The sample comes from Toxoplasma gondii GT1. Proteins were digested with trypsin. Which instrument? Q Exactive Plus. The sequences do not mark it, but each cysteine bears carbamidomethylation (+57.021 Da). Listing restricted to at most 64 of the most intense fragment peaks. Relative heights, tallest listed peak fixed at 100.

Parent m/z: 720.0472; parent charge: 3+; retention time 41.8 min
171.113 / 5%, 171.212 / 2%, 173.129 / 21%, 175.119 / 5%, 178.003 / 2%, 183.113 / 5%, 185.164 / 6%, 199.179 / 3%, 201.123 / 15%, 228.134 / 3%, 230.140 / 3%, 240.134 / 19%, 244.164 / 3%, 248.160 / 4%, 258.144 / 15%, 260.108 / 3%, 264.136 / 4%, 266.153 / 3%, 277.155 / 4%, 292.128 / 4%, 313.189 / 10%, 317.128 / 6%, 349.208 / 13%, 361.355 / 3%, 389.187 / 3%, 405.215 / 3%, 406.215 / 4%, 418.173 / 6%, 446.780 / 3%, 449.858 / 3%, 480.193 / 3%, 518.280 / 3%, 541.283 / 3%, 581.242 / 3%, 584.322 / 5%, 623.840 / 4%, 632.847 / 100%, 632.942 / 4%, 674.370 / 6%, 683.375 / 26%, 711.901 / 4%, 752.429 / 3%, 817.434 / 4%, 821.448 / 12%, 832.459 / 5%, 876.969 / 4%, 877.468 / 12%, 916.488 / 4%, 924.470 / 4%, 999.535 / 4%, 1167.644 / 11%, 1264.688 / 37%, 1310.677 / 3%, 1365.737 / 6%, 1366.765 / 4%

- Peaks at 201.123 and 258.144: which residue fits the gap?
  Measured gap 57.021 versus residue mass 57.021: a match to glycine (G).

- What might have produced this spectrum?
  VTGMQYLTPPAHEALTVTTK
Confidence: 0.99

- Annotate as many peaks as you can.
  y12++ = 632.85, y12 = 1264.69, y13++ = 683.38, a2 = 173.13, b3-H2O = 240.13, b3 = 258.14, b2 = 201.12, y3 = 349.21, y15++ = 821.45, y11 = 1167.64, internal-GMQ = 317.13, y13 = 1365.74, internal-TGMQ = 418.17, y13-H2O++ = 674.37, y11++ = 584.32, b2-H2O = 183.11, y16-NH3++ = 876.97, y9 = 999.54, internal-QY-CO = 264.14, y2 = 248.16, y12-H2O++ = 623.84, internal-YL = 277.16, internal-QY = 292.13, internal-MQ = 260.11, internal-QYL = 405.22, b4 = 389.19, internal-GMQY = 480.19

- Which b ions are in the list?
  b2, b3 and b4.

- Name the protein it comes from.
  Transmembrane protein (TGGT1_212300, A0A125YNH9), residues 391 to 410.